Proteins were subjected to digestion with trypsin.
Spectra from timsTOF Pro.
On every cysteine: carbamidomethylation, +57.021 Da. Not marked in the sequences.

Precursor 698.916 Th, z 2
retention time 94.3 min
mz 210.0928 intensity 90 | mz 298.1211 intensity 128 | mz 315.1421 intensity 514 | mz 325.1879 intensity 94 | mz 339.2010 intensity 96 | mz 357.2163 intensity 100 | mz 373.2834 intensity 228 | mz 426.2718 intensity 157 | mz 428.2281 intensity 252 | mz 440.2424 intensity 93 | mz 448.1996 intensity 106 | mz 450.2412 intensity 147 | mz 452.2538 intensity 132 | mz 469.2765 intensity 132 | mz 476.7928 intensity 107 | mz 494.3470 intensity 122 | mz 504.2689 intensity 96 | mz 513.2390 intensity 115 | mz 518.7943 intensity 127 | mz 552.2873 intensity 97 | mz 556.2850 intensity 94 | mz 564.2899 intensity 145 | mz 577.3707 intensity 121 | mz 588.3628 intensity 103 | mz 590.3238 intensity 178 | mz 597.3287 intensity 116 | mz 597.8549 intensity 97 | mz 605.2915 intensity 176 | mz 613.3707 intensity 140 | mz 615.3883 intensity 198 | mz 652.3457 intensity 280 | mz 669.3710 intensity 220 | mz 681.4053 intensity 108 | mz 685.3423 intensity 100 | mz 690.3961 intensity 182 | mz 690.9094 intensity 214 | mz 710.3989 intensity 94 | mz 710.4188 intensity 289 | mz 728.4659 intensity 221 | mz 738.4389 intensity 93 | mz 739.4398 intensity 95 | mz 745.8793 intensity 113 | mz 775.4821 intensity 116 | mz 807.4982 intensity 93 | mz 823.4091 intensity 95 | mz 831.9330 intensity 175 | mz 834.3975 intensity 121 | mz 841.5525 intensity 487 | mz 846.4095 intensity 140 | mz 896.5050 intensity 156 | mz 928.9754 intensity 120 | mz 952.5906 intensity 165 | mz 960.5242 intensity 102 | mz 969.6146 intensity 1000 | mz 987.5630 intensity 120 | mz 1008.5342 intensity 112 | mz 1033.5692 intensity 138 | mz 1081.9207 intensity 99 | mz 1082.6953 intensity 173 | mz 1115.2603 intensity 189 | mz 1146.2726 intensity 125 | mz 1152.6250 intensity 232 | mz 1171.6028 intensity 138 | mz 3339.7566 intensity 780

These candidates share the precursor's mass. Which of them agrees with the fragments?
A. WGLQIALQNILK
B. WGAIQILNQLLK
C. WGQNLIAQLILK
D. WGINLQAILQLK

WGAIQILNQLLK (B).

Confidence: confident
Ions assigned: b3 (315.1421), y3 (373.2834), int. AIQI (426.2718), b4 (428.2281), int. QILN (469.2765), y8-NH3²⁺ (476.7928), b5 (556.2850), y10²⁺ (577.3707), y5 (615.3883), b6-NH3 (652.3457), b6 (669.3710), precursor-NH3²⁺ (690.3961), y6 (728.4659), y7 (841.5525), b8 (896.5050), y8-NH3 (952.5906), y8 (969.6146), y9 (1082.6953)